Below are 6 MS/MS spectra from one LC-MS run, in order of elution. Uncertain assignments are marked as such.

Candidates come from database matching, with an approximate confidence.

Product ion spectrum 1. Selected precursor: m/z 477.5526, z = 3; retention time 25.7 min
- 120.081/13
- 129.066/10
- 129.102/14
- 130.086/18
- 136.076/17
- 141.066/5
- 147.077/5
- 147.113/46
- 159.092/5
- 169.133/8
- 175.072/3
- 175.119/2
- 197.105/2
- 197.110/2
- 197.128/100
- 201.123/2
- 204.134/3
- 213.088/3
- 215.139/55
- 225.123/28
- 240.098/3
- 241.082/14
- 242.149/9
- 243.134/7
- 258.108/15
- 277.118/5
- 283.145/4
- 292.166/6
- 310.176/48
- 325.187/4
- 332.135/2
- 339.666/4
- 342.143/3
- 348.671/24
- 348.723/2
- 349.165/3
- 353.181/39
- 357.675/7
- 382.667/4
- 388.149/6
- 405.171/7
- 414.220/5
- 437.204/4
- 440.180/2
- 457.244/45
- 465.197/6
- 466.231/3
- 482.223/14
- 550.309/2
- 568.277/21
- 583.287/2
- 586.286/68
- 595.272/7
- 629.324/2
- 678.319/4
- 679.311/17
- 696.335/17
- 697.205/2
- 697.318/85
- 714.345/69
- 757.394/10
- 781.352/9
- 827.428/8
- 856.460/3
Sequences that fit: unknown
Observed mass: 1429.636 Da

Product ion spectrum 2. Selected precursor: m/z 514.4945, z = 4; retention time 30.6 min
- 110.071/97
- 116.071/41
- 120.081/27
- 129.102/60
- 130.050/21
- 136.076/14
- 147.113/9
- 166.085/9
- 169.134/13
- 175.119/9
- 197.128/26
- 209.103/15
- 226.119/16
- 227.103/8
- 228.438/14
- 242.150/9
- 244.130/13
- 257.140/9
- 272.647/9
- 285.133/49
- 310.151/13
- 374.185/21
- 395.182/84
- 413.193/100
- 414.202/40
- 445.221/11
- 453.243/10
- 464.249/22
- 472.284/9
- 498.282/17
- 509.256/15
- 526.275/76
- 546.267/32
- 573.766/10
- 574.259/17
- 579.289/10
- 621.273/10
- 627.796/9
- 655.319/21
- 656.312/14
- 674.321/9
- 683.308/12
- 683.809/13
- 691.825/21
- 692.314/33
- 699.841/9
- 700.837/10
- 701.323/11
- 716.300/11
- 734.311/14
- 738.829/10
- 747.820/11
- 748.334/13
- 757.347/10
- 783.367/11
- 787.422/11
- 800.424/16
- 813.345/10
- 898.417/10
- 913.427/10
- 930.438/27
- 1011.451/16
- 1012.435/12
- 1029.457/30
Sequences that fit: no reliable match
Observed mass: 2053.949 Da

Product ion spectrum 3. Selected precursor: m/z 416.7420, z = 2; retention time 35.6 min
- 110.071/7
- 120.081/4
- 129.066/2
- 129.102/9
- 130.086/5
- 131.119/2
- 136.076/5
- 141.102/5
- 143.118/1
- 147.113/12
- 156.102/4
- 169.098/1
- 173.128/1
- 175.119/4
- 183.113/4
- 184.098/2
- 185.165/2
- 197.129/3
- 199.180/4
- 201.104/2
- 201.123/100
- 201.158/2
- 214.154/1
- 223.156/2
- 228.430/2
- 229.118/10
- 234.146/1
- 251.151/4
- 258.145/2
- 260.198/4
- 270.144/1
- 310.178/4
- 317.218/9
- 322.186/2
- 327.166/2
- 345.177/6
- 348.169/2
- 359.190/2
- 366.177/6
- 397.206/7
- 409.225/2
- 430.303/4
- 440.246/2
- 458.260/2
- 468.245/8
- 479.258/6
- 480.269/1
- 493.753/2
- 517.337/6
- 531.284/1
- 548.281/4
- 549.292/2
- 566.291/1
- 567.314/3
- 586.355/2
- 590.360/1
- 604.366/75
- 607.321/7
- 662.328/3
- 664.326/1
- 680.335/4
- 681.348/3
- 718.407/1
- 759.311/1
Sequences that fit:
  DISSIGLK (fairly high)
Backbone bonds with an ion: 6 of 7
Protein's organism: Rattus norvegicus
Observed mass: 831.469 Da
Order not fixed by the main ion series: D1-I2
Peak annotations:
201.123  a2
604.366  y6
147.113  y1
229.118  b2
317.218  y3
129.102  y1-H2O
345.177  int(SSIG)
517.337  y5
130.086  y1-NH3
260.198  y2
430.303  y4
258.145  int(SIG)
586.355  y6-H2O

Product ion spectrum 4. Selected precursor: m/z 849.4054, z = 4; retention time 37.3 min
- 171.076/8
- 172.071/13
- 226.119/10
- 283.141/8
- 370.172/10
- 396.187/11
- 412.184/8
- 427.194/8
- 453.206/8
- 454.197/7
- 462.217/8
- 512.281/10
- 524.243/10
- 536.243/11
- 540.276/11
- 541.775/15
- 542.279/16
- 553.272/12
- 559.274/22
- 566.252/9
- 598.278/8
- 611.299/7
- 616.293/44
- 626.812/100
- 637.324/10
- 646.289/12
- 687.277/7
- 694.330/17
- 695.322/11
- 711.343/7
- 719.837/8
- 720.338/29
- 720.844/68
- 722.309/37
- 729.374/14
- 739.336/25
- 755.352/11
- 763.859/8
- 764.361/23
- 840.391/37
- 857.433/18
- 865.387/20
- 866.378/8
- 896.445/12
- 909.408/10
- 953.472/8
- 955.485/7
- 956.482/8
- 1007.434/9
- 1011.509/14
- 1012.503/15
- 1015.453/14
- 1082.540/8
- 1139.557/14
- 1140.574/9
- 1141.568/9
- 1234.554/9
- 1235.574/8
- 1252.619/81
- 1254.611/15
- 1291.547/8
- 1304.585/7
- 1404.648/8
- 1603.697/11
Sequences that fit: unassigned
Observed mass: 3393.592 Da

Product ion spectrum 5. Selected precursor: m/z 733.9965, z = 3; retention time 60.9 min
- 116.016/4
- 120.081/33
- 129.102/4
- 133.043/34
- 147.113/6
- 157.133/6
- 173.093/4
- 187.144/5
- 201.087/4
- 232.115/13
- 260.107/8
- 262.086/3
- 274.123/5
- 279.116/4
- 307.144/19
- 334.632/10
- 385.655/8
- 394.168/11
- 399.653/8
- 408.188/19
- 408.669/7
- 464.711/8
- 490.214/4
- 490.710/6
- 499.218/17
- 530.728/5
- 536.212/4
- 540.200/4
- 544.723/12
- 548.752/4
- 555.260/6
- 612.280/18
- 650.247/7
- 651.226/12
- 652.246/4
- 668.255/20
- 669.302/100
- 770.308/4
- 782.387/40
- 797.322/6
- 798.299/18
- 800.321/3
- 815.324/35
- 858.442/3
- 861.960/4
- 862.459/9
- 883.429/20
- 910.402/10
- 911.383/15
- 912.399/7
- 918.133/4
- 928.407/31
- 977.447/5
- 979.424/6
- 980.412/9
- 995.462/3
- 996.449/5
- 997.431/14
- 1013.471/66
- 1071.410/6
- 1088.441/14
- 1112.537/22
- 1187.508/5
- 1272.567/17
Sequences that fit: no peptide assigned
Observed mass: 2198.968 Da

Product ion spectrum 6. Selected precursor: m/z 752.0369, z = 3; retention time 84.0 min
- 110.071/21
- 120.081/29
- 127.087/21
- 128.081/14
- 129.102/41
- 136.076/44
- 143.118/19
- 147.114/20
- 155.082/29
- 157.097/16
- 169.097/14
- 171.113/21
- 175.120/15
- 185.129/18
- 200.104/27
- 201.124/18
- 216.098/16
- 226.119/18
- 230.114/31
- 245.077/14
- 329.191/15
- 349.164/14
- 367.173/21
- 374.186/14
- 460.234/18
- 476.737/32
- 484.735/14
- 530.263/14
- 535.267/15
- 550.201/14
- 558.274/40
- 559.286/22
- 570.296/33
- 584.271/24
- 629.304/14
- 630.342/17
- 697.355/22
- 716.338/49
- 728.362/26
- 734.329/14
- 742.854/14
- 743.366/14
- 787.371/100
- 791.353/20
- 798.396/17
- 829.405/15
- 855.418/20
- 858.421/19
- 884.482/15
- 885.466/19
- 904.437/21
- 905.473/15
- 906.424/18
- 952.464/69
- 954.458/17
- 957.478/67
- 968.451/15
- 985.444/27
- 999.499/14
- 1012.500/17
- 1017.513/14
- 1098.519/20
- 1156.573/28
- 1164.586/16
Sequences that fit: unknown
Observed mass: 2253.089 Da

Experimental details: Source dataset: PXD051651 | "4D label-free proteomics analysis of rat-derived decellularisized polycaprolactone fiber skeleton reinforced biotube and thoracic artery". The sample derives from Rattus norvegicus. Decellularized scaffolds trypsin-digested; peptides separated on EASY-nLC 1000 nano-UHPLC, NSI ionization, analysed label-free (4D) on Orbitrap Exploris 480. Recorded for this sample: material: decellularized polycaprolactone fiber reinforced biotube. The protease here was trypsin. The technique used to fragment the peptides was HCD.